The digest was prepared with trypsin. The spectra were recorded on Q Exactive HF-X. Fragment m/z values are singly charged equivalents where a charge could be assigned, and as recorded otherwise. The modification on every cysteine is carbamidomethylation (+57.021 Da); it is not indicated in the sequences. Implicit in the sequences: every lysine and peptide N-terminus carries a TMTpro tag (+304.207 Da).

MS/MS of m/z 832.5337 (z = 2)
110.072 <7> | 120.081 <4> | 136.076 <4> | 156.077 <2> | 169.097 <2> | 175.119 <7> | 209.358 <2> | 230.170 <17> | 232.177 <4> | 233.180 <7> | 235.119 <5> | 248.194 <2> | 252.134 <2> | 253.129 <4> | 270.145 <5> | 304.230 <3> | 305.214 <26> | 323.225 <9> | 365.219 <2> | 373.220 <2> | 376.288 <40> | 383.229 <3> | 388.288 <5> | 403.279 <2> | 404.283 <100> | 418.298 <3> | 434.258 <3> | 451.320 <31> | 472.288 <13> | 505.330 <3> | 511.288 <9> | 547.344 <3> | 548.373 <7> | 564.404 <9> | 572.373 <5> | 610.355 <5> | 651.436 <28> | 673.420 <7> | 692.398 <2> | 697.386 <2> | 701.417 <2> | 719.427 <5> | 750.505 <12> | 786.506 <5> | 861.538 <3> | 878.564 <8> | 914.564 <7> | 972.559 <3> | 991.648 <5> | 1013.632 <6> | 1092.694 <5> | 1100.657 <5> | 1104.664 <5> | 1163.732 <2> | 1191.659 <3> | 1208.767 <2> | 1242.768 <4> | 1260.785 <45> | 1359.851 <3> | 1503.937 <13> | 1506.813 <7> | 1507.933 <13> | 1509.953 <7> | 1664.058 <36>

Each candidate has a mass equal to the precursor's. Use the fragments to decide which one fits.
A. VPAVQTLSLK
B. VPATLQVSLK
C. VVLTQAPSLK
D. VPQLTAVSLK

Candidate B. Count of matched b and y ions: 10 for A, 16 for B, 7 for C and 10 for D.

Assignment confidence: almost certain, 99%
Peak labels:
451.320 → y1
564.404 → y2
651.436 → y3
750.505 → y4
878.564 → y5
991.648 → y6
1092.694 → y7
1163.732 → y8
1260.785 → y9
404.283 → b1
572.373 → b3
673.420 → b4
786.506 → b5
914.564 → b6
1013.632 → b7
1100.657 → b8
861.538 → y5-NH3
1242.768 → y9-H2O
376.288 → a1
1664.058 → prec
169.097 → int. PA
252.134 → int. PAT-H2O
270.145 → int. PAT
383.229 → int. PATL
511.288 → int. PATLQ
610.355 → int. PATLQV
305.214 → intact tag